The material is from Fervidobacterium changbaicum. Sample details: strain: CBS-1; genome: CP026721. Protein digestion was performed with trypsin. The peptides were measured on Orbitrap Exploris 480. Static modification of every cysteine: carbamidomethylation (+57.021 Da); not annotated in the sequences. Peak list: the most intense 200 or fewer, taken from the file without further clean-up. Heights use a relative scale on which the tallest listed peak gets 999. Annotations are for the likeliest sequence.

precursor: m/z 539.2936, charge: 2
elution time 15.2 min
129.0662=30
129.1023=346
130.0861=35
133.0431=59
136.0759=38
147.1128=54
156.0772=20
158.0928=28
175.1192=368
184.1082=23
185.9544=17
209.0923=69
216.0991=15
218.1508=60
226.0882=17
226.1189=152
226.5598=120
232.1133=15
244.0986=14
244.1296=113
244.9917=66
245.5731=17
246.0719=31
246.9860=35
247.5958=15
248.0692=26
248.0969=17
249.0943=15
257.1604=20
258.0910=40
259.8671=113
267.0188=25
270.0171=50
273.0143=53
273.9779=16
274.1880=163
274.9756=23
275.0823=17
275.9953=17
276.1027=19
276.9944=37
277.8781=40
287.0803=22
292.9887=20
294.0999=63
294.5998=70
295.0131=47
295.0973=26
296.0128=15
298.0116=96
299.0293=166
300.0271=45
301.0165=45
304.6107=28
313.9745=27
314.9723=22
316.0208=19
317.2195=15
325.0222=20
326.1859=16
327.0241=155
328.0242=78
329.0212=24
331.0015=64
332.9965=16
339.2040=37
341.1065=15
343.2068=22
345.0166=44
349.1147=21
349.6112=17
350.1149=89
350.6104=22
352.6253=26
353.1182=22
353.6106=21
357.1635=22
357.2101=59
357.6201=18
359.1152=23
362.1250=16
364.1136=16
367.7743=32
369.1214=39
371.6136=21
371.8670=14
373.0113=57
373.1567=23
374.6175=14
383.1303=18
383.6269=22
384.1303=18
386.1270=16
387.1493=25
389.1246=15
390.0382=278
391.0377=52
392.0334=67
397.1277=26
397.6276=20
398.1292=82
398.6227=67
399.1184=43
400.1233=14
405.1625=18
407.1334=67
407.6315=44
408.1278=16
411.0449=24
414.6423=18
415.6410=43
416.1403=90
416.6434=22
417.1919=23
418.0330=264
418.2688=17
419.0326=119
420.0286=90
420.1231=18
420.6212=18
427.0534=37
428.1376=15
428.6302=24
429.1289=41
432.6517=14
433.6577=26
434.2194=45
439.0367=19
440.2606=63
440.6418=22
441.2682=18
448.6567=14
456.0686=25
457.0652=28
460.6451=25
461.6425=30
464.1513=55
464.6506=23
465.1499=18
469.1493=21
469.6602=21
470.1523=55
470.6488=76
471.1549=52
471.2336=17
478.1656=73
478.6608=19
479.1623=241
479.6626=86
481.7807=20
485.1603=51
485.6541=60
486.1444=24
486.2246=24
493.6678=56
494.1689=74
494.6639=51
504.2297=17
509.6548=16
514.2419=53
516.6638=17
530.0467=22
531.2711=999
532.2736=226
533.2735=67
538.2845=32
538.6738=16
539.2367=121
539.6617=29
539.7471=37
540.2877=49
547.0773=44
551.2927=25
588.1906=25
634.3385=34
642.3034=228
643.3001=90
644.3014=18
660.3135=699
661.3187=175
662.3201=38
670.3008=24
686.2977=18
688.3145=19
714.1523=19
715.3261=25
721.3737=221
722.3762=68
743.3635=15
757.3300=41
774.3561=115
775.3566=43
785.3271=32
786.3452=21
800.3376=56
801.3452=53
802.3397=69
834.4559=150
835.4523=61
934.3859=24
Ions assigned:
147.11 → y1 +K
218.15 → y2 +A
317.22 → y3 +V
418.27 → y4 +T
634.34 → y6 +SE
721.37 → y7 +S
834.46 → y8 +I
481.78 → y9++ +K
244.13 → b2 +DK
357.21 → b3 +I
531.27 → b5 +SS
660.31 → b6 +E
129.10 → y1-H2O
130.09 → y1-NH3
226.12 → b2-H2O
339.20 → b3-H2O
514.24 → b5-NH3
642.30 → b6-H2O
743.36 → b7-H2O
405.16 → internal SSET
532.27 → b5 isotope
533.27 → b5 2nd isotope
661.32 → b6 isotope
662.32 → b6 2nd isotope
722.38 → y7 isotope
835.45 → y8 isotope
Rank 1: DKISSETVAK
Est. probability: 99%
PTMs: none; Monoisotopic mass: 1076.5714 Da; Share of listed intensity explained: 34%; Species: Fervidobacterium changbaicum